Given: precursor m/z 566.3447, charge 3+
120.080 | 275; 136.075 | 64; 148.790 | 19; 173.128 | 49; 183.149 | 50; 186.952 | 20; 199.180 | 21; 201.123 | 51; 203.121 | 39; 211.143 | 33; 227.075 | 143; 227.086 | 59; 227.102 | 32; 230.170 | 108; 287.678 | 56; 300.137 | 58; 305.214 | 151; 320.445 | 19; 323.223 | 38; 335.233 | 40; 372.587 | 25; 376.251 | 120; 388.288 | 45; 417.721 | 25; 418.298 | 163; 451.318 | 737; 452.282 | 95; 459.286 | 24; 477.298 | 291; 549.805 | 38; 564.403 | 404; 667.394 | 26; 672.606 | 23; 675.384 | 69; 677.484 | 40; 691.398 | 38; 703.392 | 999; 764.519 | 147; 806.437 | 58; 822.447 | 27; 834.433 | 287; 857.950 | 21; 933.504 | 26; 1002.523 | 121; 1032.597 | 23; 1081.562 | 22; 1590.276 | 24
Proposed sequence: [+304.2071]-ATPEMVSLLK[+304.2071]
Estimated confidence: secure, 99%
Elemental formula: C64[13C]14H135N13[15N]4O21S
Theoretical neutral mass: 1696.0090 Da
Precursor mass error: +1.9 ppm
Cleavages seen: 8 of 9
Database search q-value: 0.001
Identified fragments:
120.080 | 275 ?; 136.075 | 64 ?; 148.790 | 19 ?; 173.128 | 49 int SL-CO; 183.149 | 50 ?; 186.952 | 20 ?; 199.180 | 21 ?; 201.123 | 51 int SL; 203.121 | 39 ?; 211.143 | 33 ?; 227.075 | 143 ?; 227.086 | 59 ?; 227.102 | 32 int PE; 230.170 | 108 ?; 287.678 | 56 ?; 300.137 | 58 ?; 305.214 | 151 whole tag; 320.445 | 19 ?; 323.223 | 38 ?; 335.233 | 40 ?; 372.587 | 25 ?; 376.251 | 120 b_1; 388.288 | 45 ?; 417.721 | 25 ?; 418.298 | 163 ?; 451.318 | 737 y_1; 452.282 | 95 ?; 459.286 | 24 b_2-H2O; 477.298 | 291 b_2; 549.805 | 38 ?; 564.403 | 404 y_2; 667.394 | 26 ?; 672.606 | 23 ?; 675.384 | 69 ?; 677.484 | 40 y_3; 691.398 | 38 ?; 703.392 | 999 b_4; 764.519 | 147 y_4; 806.437 | 58 a_5; 822.447 | 27 ?; 834.433 | 287 b_5; 857.950 | 21 ?; 933.504 | 26 b_6; 1002.523 | 121 b_7-H2O; 1032.597 | 23 ?; 1081.562 | 22 ?; 1590.276 | 24 ?

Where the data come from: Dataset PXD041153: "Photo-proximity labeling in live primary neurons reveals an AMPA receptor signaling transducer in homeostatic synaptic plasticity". The sample is from Rattus norvegicus. Photo-proximity labeling with antibody-conjugated flavin photocatalysts was used in live primary rat neurons to biotinylate and recover proteins near the GluA1 subunit of AMPA receptors. Enriched proteins were quantified by TMT multiplexed proteomics to find interactors, leading to a calcium sensor involved in homeostatic plasticity. The sample: material: primary neurons. The digesting enzyme was trypsin. The mass spectrometer was Orbitrap Exploris 480. These are deconvoluted peaks, so an ion of higher charge, the precursor included, can appear at its 1+ m/z.